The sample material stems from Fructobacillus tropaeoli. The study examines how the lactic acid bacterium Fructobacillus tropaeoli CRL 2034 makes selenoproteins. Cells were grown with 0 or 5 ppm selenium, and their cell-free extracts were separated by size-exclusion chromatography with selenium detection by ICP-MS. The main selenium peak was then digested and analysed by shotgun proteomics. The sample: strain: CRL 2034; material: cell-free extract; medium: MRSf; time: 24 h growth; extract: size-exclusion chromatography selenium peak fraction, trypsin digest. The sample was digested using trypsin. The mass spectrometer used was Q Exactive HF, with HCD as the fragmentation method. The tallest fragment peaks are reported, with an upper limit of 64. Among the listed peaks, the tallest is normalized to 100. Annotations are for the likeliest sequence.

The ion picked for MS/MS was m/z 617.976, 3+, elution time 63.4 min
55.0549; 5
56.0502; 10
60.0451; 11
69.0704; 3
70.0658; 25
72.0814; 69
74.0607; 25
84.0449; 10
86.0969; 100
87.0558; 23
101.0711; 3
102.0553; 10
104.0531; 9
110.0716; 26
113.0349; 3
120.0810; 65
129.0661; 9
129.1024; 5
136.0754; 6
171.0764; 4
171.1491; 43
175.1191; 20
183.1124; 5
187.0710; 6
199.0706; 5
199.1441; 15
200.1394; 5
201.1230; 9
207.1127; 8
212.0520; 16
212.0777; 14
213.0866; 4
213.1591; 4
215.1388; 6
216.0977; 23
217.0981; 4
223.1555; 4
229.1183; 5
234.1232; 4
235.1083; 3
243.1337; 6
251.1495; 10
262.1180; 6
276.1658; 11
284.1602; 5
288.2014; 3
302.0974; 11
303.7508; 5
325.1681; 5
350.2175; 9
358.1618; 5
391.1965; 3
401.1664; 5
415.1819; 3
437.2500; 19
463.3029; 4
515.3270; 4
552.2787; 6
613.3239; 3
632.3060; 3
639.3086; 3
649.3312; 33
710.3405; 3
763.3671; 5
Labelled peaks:
y1 +R: 175.1191
y3 +YV: 437.2500
y4 +D: 552.2787
y5 +P: 649.3312
y5++: 325.1681
y6 +N: 763.3671
b2 +VV: 199.1441
b6: 613.3239
y5-NH3: 632.3060
a2: 171.1491
IS-H2O internal: 183.1124
GE internal: 187.0710
IS internal: 201.1230
SF-CO internal: 207.1127
PD internal: 213.0866
LE-CO internal: 215.1388
SF-H2O internal: 217.0981
DL internal: 229.1183
FN-CO internal: 234.1232
SF internal: 235.1083
LE internal: 243.1337
FN internal: 262.1180
GED internal: 302.0974
EDL internal: 358.1618
VGED internal: 401.1664
GEDL internal: 415.1819
Imm-S: 60.0451
Imm-P: 70.0658
Imm-V: 72.0814
Imm-E-H2O: 84.0449
Imm-L/I: 86.0969
Imm-N: 87.0558
Imm-E: 102.0553
Imm-F: 120.0810
Imm-Y: 136.0754
Matches:
1) VVGEDLEISFNPDYVR (90%)
Chemical formula: C83H126N20O28; Calculated monoisotopic mass: 1850.9050 Da; Cleavages seen: 7 of 15; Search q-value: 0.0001; Organism: Fructobacillus tropaeoli